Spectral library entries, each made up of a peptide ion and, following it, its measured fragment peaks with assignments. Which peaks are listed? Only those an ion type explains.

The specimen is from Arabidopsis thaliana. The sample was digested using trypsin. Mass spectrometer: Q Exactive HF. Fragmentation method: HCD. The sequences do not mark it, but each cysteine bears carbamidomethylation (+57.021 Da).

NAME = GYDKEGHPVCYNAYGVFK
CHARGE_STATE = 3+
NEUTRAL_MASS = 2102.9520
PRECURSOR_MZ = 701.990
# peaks
x=110.071 y=20 = immonium H
x=120.081 y=26 = immonium F
x=129.102 y=58 = y1-H2O
x=130.087 y=23 = y1-NH3
x=136.076 y=56 = immonium Y
x=147.113 y=39 = y1
x=193.097 y=100 = a2
x=195.086 y=8 = internal GH
x=197.129 y=17 = y3++
x=221.093 y=31 = b2
x=244.128 y=11 = internal DK
x=276.170 y=12 = y2-H2O
x=294.181 y=69 = y2
x=324.128 y=9 = internal EGH
x=336.116 y=13 = b3
x=357.157 y=10 = internal PVC
x=394.173 y=21 = b7++
x=442.694 y=8 = b8++
x=450.271 y=20 = y4
x=452.222 y=12 = internal KEGH
x=492.233 y=21 = b9++
x=572.241 y=4 = b10++
x=593.252 y=10 = b5
x=613.335 y=15 = y5
x=628.633 y=14 = y16+++
x=650.274 y=9 = b6
x=659.319 y=55 = y11++
x=684.362 y=12 = y6
x=696.322 y=11 = prec-NH3+++
x=710.798 y=9 = b12++
x=746.317 y=14 = b13++
x=756.360 y=5 = y13++
x=759.344 y=29 = a7
x=769.321 y=5 = b7-H2O
x=787.335 y=84 = b7
x=798.414 y=21 = y7
x=820.870 y=11 = y14++
x=821.374 y=14 = y14++ isotope
x=856.361 y=19 = b15++
x=884.930 y=17 = y15++
x=905.887 y=10 = b16++
x=942.444 y=29 = y16++
x=961.478 y=22 = y8
x=1121.508 y=69 = y9
x=1220.568 y=12 = y10
x=1317.643 y=27 = y11
Confidence: 99%